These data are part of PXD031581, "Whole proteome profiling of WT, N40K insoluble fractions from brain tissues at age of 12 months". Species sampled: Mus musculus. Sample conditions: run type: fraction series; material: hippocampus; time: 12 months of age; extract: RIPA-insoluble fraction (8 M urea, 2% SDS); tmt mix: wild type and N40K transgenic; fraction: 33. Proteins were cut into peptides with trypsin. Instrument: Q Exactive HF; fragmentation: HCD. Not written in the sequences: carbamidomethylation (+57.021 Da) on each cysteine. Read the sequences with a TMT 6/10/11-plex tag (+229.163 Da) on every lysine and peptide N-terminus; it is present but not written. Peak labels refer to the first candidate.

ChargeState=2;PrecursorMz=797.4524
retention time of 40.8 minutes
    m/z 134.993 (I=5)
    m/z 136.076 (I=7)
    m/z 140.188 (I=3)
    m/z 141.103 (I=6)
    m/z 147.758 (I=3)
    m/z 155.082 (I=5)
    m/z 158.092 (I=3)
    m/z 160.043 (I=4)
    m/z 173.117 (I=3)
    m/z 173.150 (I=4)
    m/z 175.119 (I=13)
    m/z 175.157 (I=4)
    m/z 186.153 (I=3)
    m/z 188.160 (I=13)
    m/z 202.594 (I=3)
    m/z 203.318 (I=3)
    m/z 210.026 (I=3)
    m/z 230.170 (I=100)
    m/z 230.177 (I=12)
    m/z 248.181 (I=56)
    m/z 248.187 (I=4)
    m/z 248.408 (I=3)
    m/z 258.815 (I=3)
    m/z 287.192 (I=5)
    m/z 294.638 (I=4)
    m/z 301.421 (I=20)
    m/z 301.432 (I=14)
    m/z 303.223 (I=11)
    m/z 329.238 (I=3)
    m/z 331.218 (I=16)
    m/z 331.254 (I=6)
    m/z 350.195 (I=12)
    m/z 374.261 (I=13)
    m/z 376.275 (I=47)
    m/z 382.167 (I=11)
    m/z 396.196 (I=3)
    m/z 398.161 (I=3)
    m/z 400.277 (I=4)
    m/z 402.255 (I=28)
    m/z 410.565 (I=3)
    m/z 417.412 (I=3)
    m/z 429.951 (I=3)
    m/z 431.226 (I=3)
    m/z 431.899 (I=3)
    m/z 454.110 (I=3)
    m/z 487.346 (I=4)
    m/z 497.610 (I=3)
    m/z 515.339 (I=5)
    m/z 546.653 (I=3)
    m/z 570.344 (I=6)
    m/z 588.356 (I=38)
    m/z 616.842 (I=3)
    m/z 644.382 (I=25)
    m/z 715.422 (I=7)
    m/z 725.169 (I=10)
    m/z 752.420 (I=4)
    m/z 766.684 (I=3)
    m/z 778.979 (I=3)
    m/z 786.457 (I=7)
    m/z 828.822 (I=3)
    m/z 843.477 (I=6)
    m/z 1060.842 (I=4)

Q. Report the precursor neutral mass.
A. Mass (neutral) 1592.890 Da, computed as (m/z − 1.00728) × 2.

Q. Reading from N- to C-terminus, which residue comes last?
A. K (lysine).

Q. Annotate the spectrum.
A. y1 376.275, y3 588.356, b1 331.218, b2 402.255, b3 515.339, b4 644.382, b5 715.422, b6 786.457, b7 843.477, y3-H2O 570.344, a1 303.223, a2 374.261, a3 487.346, imm Y 136.076, intact tag 230.170

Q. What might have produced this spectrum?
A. TAIQ(deam)AAGYPDK (high)